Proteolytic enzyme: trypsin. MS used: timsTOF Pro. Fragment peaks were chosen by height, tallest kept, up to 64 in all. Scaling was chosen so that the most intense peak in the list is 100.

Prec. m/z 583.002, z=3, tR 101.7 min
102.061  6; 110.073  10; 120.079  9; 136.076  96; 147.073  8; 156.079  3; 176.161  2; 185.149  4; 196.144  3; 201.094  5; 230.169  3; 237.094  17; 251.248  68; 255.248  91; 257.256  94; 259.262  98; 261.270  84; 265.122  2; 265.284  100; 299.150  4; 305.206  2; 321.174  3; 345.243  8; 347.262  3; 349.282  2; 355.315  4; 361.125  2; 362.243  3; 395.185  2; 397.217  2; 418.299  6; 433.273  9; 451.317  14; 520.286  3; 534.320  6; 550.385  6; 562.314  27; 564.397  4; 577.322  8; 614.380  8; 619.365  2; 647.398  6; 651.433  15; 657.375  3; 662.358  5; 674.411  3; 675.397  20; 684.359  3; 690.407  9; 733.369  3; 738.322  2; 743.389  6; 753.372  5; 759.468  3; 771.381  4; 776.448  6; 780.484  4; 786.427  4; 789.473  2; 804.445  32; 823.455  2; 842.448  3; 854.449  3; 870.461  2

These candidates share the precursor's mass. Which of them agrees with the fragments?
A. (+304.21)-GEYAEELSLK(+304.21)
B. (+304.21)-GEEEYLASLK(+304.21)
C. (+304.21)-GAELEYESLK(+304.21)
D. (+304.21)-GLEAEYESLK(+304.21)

C
A count of matched b and y ions gives 4 for A, 4 for B, 9 for C and 7 for D.

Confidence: very likely, 90%
Peak identities: 451.317 (y1) | 564.397 (y2) | 651.433 (y3) | 780.484 (y4) | 362.243 (b1) | 433.273 (b2) | 562.314 (b3) | 675.397 (b4) | 804.445 (b5) | 684.359 (y9-H2O(2+)) | 786.427 (b5-H2O) | 534.320 (a3) | 776.448 (a5) | 577.322 (precursor-NH3(3+)) | 136.076 (imm. Y)